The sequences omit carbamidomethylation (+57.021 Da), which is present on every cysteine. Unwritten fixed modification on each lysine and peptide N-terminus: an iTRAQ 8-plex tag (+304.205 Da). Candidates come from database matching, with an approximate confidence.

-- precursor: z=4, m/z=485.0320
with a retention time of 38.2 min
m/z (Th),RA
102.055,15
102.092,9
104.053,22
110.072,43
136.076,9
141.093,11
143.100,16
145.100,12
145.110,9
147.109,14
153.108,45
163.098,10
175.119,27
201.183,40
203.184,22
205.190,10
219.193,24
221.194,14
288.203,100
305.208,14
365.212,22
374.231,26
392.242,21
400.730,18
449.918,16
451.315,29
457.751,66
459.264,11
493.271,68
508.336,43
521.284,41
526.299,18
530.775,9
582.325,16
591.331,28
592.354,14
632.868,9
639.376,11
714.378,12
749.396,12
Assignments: 451.32 -> y1+ +K | 508.34 -> y2+ +G | 639.38 -> y3+ +M | 392.24 -> b1+ +S | 592.35 -> b3+ +VT | 365.21 -> b4++ +H | 400.73 -> b5++ +A | 457.75 -> b6++ +N | 493.27 -> b7++ +A | 591.33 -> b9-H2O++ | 104.05 -> imm M | 110.07 -> imm H | 305.21 -> whole tag
Rank 1: SVTHANALTVMGK (prob. 99%)
Mods: only the fixed ones
Calculated mass: 1936.1025 Da
Precursor error: -1.9 ppm
Explained intensity: 42%
Backbone bonds with an ion: 9 of 12
Protein match: Band 3 anion transport protein (SLC4A1, P02730)
Species: Homo sapiens
Measured neutral mass: 1936.099 Da

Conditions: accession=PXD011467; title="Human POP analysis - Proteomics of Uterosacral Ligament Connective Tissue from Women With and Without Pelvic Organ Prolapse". The sample derives from Homo sapiens. Recorded for this sample: material: uterosacral ligament connective tissue. The enzyme used for digestion was trypsin. The experiment used Q Exactive as its mass spectrometer.